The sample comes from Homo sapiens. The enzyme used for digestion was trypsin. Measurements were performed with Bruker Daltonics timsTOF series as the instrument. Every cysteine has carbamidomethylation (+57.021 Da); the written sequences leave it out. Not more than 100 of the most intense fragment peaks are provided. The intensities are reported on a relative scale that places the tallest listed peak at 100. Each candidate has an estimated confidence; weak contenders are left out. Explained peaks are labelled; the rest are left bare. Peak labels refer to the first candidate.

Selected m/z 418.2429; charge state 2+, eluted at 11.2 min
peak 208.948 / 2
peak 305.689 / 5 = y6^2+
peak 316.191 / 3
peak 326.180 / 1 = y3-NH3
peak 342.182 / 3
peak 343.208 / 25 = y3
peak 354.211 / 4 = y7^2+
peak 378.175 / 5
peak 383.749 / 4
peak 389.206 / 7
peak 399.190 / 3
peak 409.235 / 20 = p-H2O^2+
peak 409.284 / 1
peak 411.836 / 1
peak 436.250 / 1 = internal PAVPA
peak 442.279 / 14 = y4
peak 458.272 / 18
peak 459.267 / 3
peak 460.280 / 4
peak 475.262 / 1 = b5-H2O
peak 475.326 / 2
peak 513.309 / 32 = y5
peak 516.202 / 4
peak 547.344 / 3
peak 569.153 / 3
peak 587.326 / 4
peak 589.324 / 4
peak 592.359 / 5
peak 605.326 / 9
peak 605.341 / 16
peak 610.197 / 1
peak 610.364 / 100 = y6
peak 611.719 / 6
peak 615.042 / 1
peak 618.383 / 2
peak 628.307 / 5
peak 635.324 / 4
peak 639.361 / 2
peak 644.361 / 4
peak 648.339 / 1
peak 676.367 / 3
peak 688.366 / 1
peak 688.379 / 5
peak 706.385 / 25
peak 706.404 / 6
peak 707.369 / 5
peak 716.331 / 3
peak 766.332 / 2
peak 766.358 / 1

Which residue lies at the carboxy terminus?
R, arginine.

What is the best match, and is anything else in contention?
* QPPAVPAR, 0.99

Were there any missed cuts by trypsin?
Missed cleavages: none.

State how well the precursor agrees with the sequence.
+0.1 ppm, based on a calculated m/z of 418.2429.

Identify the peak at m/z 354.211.
m/z 354.211 is y7^2+: the last 7 residues (PPAVPAR), charge 2+.